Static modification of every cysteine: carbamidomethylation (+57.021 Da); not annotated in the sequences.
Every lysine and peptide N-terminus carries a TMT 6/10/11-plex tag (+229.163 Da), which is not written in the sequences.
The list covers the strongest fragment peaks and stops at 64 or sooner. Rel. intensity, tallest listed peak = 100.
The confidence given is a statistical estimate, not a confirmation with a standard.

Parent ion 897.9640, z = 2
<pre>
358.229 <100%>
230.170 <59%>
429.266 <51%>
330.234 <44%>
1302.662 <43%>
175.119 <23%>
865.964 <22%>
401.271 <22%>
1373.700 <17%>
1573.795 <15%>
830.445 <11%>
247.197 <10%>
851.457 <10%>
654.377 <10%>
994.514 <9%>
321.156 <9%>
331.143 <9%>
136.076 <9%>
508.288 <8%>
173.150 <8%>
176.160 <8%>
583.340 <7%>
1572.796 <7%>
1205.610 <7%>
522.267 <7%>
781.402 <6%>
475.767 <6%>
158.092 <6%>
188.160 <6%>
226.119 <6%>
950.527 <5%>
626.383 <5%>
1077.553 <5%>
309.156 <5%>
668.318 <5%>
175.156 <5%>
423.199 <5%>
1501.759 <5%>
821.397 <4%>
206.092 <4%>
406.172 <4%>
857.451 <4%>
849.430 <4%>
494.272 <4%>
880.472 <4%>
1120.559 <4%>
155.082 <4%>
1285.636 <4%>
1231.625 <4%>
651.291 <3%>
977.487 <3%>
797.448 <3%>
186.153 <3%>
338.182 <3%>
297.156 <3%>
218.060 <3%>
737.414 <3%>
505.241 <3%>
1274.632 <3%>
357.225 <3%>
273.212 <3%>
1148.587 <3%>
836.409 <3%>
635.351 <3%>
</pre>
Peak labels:
175.12 → y1
338.18 → y2
508.29 → y4
668.32 → y5
781.40 → y6
880.47 → y7
994.51 → y8
358.23 → b1
429.27 → b2
583.34 → b4
654.38 → b5
158.09 → y1-17
321.16 → y2-17
651.29 → y5-17
977.49 → y8-17
1077.55 → y9-64
1148.59 → y10-64
1205.61 → y11-64
1302.66 → y12-64
1373.70 → y13-64
737.41 → b6-64
851.46 → b7-64
950.53 → b8-64
330.23 → a1
401.27 → a2
626.38 → a5
865.96 → precursor-64(2+)
155.08 → int. PG
218.06 → int. CG
226.12 → int. APG
297.16 → int. APGA
331.14 → int. LCG
136.08 → Imm-Y
230.17 → whole tag
Leading candidate: QAPGAM(+15.99)NVLCGLYR - firm
Mods: oxidation on M6
Mass error: +0.8 ppm
Share of listed intensity explained: 77%
Protein's organism: Plasmodium falciparum
Precursor neutral mass: 1793.913 Da
Residues whose order the peaks leave open: P3-G4, G11-L12

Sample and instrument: The sample was obtained from Plasmodium falciparum. Experimental condition: run type: fraction series; material: live cells; treatment: SC83288 dose series and vehicle (DMSO); thermal challenge temperature: 37 °C; TMT channels: 10-point SC83288 concentration range and DMSO; fraction: 8. Proteolysis was carried out with trypsin. Instrument: Q Exactive, HCD.